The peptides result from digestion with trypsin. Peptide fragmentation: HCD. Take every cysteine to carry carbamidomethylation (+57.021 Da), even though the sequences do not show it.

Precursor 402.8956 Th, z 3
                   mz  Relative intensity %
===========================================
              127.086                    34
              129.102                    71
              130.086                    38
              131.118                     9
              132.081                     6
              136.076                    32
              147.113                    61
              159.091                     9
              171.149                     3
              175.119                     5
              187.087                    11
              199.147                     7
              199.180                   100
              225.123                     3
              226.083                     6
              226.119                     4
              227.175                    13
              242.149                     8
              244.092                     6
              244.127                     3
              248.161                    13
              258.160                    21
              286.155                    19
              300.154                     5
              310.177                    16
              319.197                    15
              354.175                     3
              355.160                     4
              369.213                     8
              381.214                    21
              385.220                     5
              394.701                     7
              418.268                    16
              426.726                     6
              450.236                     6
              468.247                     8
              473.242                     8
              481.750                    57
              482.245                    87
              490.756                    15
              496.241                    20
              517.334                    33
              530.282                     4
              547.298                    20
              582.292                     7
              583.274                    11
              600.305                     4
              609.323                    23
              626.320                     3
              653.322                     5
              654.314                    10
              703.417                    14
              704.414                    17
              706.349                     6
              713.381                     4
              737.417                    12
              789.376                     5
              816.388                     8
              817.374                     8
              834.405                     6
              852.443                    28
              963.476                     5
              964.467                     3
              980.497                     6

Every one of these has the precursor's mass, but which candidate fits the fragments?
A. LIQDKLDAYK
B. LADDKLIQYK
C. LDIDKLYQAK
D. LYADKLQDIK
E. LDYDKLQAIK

Option A, LIQDKLDAYK. The counts of b and y ions that match are 13 for A, 5 for B, 2 for C, 2 for D and 2 for E.

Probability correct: 0.99
Peak assignments:
mz,ion
199.180,a2
482.245,y8-NH3++
129.102,y1-H2O
147.113,y1
481.750,y8-H2O++
130.086,y1-NH3
136.076,Imm-Y
852.443,y7
609.323,y5
381.214,y3
547.298,y9++
496.241,y4
310.177,y2
490.756,y8++
227.175,b2
737.417,y6
242.149,int IQ
369.213,y6++
426.726,y7++
980.497,y8
244.092,int QD
963.476,y8-NH3
300.154,int LDA
244.127,int DK